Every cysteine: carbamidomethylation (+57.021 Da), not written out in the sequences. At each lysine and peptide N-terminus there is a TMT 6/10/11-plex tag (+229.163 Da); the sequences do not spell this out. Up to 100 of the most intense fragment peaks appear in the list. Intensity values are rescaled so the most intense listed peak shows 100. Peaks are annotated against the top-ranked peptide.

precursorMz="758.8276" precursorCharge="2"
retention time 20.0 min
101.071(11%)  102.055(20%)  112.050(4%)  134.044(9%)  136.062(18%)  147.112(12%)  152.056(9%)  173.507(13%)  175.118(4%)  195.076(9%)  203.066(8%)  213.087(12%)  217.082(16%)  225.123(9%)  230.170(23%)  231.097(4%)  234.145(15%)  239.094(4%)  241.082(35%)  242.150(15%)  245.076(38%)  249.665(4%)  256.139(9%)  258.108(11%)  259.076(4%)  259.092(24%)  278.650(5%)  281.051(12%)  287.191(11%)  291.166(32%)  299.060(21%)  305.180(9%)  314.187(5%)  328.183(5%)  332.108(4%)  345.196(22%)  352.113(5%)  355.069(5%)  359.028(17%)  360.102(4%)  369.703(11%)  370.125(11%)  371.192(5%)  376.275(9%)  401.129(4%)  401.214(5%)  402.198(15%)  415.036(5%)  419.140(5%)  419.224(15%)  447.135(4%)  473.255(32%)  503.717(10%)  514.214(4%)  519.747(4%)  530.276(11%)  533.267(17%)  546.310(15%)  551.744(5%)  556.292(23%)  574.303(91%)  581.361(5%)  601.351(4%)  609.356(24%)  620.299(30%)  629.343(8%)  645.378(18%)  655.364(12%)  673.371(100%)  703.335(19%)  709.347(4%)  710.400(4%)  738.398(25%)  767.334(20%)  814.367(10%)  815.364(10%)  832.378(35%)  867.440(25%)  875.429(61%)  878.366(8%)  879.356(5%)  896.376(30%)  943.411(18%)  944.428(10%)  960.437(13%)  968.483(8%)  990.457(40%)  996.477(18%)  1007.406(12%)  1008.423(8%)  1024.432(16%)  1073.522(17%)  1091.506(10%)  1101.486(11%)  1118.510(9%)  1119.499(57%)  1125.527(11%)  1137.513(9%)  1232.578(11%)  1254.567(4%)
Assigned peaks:
101.07 → Q immonium
102.06 → E immonium
134.04 → y_1
230.17 → whole tag
245.08 → y_2-H2O
287.19 → b_1
581.36 → a_4
609.36 → b_4
710.40 → a_5
738.40 → b_5
867.44 → b_6
968.48 → a_7
996.48 → b_7
1125.53 → b_8
1254.57 → b_9
Top candidate: GPPQEEEEEED
P(correct): 0.90
Calculated mass: 1515.6416 Da
Cleavage: one end was not made by the enzyme
Order not shown by the fragments: P2-Q4

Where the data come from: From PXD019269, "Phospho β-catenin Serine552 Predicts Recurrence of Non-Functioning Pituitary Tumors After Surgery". Source organism: Homo sapiens. Sample conditions: material: pituitary tumour tissue; clinical group: non-functioning pituitary tumour; extract: TiO2 phosphopeptide enrichment; tmt channels: non-invasive/non-recurrent (126), invasive (127, 129), recurrent (130); fraction: bRPLC fraction 10. Protease: trypsin. Peptides were fragmented with HCD and the spectra were recorded on LTQ Orbitrap.